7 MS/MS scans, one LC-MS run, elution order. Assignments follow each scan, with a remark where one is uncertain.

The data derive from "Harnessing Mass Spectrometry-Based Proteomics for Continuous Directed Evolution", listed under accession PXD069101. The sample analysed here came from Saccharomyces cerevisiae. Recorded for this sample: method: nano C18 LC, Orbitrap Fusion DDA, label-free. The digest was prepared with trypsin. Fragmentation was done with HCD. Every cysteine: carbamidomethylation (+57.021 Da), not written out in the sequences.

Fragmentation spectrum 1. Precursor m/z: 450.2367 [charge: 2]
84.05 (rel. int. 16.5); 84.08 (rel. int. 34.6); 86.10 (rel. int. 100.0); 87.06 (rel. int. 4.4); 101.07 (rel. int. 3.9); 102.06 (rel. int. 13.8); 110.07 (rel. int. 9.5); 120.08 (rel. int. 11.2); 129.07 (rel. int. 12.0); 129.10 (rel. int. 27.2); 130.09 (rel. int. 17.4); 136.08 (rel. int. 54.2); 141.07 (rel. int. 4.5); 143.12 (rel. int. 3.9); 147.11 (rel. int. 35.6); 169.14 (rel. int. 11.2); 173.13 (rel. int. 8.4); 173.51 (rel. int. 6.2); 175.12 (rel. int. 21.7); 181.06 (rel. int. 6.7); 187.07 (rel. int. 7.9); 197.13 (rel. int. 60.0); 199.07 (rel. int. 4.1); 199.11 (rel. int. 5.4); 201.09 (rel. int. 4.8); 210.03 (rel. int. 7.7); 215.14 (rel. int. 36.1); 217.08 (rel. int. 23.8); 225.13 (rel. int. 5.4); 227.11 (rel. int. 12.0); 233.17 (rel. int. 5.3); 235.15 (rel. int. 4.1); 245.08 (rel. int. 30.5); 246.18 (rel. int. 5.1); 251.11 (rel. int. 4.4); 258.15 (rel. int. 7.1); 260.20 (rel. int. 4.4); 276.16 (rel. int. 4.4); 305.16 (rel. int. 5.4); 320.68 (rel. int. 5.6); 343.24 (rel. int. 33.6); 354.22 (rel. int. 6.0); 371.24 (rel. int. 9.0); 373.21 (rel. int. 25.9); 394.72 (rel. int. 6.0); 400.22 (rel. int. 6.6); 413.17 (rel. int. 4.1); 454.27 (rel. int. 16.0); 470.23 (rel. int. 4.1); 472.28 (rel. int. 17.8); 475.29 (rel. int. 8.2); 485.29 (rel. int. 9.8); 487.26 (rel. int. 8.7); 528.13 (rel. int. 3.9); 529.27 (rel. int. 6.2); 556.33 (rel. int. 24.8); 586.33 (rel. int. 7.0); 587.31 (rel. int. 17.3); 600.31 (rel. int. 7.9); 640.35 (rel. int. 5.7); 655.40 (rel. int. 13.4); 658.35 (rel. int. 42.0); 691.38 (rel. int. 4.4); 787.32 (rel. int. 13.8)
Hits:
1. DEVANPVR 90%
PTMs: none
Share of listed intensity explained: 18%
Bond coverage: 5 of 7
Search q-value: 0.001
Peak annotations:
175.12,y1
371.24,y3
485.29,y4
556.33,y5
655.40,y6
245.08,b2
354.22,y3-NH3
217.08,a2
84.05,E-H2O immonium
87.06,N immonium
102.06,E immonium

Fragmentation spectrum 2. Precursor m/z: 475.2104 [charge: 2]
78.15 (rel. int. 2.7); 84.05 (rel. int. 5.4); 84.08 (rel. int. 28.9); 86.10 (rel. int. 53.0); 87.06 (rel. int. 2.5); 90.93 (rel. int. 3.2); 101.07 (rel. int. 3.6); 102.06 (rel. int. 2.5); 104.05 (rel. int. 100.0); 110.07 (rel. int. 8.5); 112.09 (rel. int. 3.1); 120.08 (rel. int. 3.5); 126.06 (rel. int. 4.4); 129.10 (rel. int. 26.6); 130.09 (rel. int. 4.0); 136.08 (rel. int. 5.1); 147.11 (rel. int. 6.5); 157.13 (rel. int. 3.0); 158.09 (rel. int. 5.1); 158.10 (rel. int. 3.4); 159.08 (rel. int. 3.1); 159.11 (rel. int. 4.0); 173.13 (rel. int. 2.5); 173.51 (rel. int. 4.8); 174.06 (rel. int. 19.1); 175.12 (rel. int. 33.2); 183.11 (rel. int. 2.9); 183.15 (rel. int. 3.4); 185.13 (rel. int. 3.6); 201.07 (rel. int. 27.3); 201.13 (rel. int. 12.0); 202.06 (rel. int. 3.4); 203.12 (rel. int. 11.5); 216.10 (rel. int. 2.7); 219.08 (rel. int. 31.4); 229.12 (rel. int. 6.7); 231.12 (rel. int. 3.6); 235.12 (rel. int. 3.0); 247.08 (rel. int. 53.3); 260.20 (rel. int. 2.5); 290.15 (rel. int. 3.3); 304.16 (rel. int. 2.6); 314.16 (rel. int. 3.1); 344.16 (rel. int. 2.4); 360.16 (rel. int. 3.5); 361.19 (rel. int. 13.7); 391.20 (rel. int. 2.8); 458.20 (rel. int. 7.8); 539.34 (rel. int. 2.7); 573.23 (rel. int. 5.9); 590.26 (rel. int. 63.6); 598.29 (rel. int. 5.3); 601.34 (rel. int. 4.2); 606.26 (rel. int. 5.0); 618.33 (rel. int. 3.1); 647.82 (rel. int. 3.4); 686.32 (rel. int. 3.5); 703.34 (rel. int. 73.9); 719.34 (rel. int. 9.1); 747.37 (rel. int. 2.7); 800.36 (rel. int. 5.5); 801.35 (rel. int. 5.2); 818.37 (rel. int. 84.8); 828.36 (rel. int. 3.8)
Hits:
1. MDLDNGER 99%
PTMs: none
Share of listed intensity explained: 70%
Bond coverage: 6 of 7
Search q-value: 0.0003
Peak annotations:
175.12,y1
304.16,y2
361.19,y3
590.26,y5
703.34,y6
818.37,y7
247.08,b2
360.16,b3
158.09,y1-NH3
344.16,y3-NH3
458.20,y4-NH3
573.23,y5-NH3
686.32,y6-NH3
800.36,y7-H2O
801.35,y7-NH3
219.08,a2
201.13,int(DL-CO)
229.12,int(DL)
84.05,E-H2O immonium
86.10,L/I immonium
87.06,N immonium
102.06,E immonium
104.05,M immonium
112.09,R-NH3 immonium

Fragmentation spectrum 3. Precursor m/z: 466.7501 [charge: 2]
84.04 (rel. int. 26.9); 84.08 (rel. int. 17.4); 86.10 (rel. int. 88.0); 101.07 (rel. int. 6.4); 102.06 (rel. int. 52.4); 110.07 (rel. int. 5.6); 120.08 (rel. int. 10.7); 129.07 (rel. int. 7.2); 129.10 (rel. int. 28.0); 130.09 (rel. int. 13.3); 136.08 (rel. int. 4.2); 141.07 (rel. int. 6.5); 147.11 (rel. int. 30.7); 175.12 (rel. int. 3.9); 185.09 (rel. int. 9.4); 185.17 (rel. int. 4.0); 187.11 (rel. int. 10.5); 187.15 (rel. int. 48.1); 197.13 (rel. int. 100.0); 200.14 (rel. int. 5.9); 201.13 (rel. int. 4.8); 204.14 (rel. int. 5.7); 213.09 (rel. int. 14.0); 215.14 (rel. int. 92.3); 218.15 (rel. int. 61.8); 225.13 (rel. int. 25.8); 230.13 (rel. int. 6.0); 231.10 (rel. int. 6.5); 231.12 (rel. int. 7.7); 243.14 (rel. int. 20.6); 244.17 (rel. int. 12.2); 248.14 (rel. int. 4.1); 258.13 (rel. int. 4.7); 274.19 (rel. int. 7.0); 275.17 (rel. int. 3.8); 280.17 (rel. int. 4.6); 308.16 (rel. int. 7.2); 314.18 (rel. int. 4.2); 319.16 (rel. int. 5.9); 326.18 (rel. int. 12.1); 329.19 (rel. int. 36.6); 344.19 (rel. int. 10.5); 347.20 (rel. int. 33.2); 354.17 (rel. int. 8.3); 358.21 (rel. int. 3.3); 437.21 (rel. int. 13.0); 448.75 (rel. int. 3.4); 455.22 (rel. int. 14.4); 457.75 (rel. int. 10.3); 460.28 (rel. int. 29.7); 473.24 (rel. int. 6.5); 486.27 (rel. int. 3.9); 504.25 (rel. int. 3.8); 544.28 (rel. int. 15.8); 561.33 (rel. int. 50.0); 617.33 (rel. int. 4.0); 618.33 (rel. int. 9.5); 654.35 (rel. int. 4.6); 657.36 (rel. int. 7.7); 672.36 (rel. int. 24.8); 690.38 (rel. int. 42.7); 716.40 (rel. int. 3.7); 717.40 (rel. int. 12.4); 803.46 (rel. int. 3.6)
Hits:
1. QFLADNPK 99%
PTMs: none
Share of listed intensity explained: 28%
Bond coverage: 6 of 7
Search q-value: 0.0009
Peak annotations:
147.11,y1
244.17,y2
358.21,y3
473.24,y4
544.28,y5
657.36,y6
329.19,y6++
129.10,y1-H2O
130.09,y1-NH3
258.13,b2-H2O
101.07,a1
248.14,a2
457.75,prec-H2O++
84.04,Q-NH3 immonium
84.08,K-NH3 immonium
86.10,L/I immonium
120.08,F immonium

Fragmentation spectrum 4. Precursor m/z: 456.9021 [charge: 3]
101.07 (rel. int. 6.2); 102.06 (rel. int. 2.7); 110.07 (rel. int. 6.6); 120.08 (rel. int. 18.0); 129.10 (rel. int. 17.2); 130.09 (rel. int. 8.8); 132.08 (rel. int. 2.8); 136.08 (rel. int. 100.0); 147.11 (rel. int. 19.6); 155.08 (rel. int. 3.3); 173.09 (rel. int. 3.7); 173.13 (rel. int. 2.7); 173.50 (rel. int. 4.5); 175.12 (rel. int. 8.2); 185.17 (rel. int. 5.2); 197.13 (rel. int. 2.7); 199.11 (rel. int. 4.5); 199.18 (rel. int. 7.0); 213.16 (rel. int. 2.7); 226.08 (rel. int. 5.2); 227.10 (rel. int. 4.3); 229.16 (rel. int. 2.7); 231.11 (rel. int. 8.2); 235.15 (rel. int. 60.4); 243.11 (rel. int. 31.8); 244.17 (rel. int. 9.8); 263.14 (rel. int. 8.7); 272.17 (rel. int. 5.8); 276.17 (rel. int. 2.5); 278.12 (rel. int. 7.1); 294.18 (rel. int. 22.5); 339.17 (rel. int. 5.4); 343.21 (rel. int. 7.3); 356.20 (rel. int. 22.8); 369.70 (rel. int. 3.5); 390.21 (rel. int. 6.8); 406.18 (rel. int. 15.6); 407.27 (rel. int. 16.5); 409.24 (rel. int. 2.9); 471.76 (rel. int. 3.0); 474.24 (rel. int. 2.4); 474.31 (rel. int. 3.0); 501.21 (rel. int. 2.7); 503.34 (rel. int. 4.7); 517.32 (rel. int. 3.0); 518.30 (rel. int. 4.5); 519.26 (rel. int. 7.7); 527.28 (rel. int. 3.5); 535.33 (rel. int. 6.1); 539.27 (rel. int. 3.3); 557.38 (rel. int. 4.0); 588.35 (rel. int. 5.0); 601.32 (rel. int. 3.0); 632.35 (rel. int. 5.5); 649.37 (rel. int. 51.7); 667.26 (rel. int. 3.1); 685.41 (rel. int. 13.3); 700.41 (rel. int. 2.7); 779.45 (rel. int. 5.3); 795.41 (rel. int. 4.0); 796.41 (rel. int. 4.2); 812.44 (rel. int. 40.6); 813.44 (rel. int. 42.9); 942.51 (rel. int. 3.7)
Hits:
1. EAPEYFESIKR 90%
PTMs: none
Share of listed intensity explained: 23%
Bond coverage: 5 of 10
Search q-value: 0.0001
Peak annotations:
175.12,y1
503.34,y4
779.45,y6
942.51,y7
471.76,y7++
390.21,y9+++
527.28,y8-H2O++
102.06,a1
173.09,a2
120.08,F immonium
136.08,Y immonium

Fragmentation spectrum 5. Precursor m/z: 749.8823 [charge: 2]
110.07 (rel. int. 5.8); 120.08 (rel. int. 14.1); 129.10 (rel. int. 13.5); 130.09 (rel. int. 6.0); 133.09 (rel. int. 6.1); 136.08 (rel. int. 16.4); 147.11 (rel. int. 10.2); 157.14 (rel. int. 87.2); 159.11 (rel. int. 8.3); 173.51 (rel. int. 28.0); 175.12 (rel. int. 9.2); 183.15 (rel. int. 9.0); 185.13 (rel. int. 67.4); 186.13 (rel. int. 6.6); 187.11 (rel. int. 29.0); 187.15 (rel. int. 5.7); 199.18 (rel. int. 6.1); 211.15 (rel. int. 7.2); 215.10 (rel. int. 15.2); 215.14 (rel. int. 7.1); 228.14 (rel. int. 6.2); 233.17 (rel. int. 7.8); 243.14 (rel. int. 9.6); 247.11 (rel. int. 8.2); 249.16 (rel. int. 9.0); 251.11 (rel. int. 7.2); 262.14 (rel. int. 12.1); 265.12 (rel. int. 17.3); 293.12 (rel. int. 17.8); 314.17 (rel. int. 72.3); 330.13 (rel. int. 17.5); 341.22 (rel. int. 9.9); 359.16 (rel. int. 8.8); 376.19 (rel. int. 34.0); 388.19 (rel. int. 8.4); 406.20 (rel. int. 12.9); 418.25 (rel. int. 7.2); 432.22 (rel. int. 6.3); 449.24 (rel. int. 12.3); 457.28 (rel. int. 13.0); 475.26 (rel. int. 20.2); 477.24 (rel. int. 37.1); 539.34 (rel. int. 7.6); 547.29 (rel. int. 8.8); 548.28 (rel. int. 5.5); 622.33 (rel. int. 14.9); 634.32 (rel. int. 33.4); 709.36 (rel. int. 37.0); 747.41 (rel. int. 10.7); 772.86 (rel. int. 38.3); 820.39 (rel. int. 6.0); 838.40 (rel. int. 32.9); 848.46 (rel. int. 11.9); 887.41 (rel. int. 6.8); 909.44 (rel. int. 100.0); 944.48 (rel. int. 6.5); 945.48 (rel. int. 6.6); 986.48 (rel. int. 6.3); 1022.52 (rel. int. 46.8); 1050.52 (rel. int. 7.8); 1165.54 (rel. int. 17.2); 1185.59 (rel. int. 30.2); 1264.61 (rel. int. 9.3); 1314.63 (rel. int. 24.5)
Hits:
1. AIEYIAESFVNDK 99%
PTMs: none
Share of listed intensity explained: 66%
Bond coverage: 11 of 12
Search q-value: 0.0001
Peak annotations:
147.11,y1
262.14,y2
376.19,y3
475.26,y4
622.33,y5
709.36,y6
838.40,y7
909.44,y8
1022.52,y9
1185.59,y10
1314.63,y11
185.13,b2
314.17,b3
477.24,b4
129.10,y1-H2O
130.09,y1-NH3
359.16,y3-NH3
820.39,y7-H2O
157.14,a2
449.24,a4
215.14,int(IE-CO)
243.14,int(IE)
265.12,int(EY-CO)
293.12,int(EY)
388.19,int(IEY-H2O)
406.20,int(IEY)
120.08,F immonium
136.08,Y immonium

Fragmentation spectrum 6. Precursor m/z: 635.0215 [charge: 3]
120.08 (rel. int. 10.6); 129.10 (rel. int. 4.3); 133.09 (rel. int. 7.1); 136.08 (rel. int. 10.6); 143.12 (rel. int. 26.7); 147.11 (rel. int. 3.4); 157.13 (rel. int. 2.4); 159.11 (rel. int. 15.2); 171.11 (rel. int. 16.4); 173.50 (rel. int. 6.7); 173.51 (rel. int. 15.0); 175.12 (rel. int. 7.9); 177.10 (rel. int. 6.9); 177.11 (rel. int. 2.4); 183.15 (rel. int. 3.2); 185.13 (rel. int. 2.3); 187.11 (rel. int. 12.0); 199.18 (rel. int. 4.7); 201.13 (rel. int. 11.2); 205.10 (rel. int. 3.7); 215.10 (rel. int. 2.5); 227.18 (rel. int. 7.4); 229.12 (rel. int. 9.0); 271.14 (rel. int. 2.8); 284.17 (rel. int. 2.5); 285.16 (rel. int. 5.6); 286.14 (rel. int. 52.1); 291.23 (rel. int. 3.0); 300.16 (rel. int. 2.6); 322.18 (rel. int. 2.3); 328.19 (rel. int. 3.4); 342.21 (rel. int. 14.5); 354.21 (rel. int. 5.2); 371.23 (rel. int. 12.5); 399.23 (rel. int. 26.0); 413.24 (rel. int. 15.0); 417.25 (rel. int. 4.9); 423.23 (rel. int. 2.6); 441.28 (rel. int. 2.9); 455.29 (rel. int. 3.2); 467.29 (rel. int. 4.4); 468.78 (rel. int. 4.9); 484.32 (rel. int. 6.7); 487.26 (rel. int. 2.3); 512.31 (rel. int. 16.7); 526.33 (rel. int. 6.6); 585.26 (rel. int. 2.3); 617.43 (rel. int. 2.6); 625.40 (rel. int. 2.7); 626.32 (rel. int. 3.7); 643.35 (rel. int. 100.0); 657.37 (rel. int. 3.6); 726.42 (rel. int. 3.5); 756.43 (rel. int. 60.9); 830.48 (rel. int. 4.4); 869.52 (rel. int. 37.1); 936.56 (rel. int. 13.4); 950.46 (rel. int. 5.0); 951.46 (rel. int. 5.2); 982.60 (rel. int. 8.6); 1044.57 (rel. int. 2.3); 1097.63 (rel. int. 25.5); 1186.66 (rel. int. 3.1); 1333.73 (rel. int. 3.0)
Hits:
1. SVNGLVFSYPIVETIHK 90%
PTMs: none
Share of listed intensity explained: 13%
Bond coverage: 7 of 16
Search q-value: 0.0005
Peak annotations:
147.11,y1
284.17,y2
726.42,y6
936.56,y8
468.78,y8++
1186.66,y10
1333.73,y11
187.11,b2
129.10,y1-H2O
159.11,a2
120.08,F immonium
136.08,Y immonium

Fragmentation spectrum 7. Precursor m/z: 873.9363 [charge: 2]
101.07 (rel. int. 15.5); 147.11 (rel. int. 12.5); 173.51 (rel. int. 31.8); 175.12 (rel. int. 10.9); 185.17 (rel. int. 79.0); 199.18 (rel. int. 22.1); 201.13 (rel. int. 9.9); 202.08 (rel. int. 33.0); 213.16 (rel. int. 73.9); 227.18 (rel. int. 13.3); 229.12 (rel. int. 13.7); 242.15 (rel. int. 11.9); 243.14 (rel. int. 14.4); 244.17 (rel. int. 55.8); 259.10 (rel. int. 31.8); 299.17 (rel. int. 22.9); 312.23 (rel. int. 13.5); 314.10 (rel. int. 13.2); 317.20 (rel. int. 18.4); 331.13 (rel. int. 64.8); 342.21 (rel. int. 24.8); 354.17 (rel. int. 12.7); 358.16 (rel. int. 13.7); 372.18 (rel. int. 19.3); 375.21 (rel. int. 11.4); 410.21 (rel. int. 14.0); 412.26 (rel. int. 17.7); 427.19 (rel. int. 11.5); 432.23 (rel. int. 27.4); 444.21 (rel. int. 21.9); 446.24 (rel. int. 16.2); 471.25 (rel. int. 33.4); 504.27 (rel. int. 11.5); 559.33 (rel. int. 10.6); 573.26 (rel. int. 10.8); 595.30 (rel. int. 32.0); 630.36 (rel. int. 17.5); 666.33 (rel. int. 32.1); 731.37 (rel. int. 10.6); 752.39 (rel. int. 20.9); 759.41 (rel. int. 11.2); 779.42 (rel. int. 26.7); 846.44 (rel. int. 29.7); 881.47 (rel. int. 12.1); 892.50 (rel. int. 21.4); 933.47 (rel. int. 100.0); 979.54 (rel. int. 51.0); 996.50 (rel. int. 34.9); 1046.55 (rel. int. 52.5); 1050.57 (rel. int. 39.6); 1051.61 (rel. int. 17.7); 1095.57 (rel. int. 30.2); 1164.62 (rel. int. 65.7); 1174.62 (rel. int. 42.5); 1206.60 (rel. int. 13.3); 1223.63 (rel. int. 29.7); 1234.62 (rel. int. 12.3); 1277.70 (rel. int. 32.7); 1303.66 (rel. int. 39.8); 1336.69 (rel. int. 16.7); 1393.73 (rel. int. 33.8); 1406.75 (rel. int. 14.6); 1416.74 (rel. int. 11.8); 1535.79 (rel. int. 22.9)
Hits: no confident match